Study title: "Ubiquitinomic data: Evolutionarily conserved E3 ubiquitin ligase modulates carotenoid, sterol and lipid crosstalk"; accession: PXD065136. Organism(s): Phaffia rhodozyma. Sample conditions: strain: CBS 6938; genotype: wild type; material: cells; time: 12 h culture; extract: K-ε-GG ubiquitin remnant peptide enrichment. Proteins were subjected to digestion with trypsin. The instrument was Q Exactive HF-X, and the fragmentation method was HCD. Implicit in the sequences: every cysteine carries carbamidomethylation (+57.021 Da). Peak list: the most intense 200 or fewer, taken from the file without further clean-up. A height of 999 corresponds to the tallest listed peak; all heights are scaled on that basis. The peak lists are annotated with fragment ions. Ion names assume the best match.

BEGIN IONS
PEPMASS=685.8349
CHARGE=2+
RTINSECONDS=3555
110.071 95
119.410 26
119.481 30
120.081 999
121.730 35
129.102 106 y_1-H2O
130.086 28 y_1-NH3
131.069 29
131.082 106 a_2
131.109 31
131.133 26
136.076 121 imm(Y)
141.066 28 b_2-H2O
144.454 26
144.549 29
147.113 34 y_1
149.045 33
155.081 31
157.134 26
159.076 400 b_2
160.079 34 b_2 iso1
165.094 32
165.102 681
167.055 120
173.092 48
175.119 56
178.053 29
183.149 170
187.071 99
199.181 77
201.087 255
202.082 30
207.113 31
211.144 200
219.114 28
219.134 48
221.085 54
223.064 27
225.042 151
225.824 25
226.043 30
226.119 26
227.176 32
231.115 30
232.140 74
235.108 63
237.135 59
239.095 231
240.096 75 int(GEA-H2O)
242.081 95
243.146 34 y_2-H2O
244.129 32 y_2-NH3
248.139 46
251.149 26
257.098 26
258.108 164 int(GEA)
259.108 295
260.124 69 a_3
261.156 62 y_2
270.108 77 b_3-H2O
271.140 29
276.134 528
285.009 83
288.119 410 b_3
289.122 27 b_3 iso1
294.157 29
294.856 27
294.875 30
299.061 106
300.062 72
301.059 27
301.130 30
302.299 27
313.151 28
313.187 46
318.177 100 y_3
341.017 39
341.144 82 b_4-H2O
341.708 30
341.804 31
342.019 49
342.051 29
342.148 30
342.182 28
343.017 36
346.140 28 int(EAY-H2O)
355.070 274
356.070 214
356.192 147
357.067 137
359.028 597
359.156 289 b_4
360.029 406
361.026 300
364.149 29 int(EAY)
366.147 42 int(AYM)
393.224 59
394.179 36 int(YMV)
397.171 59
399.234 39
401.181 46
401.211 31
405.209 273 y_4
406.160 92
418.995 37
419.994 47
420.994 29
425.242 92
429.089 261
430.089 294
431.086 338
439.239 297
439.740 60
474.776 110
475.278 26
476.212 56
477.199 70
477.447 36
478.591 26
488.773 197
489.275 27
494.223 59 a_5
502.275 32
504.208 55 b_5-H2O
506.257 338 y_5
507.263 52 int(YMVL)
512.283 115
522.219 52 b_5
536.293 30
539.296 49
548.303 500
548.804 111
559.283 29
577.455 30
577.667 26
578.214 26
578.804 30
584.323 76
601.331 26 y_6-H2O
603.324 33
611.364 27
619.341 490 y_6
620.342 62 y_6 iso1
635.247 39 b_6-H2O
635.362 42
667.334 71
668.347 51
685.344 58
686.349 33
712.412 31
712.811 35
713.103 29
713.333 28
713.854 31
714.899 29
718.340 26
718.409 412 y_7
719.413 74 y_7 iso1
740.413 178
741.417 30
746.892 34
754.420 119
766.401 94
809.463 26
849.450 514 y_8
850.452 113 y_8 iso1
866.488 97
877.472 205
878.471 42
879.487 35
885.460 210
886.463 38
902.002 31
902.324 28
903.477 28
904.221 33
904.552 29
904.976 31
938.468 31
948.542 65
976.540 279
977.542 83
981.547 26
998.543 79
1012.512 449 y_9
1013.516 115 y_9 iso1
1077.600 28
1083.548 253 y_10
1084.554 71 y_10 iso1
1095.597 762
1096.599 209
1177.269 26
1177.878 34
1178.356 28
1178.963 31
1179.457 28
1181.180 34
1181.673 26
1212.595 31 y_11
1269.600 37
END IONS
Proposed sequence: TGEAYMVLTSGNK - 0.99
Modifications: none
Chemical formula: C58H95N15O21S
Calculated monoisotopic mass: 1369.6548 Da
Backbone bonds with an ion: 11 of 12
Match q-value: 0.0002
Neutral mass: 1369.655 Da
Residues the ladder does not order: T1-G2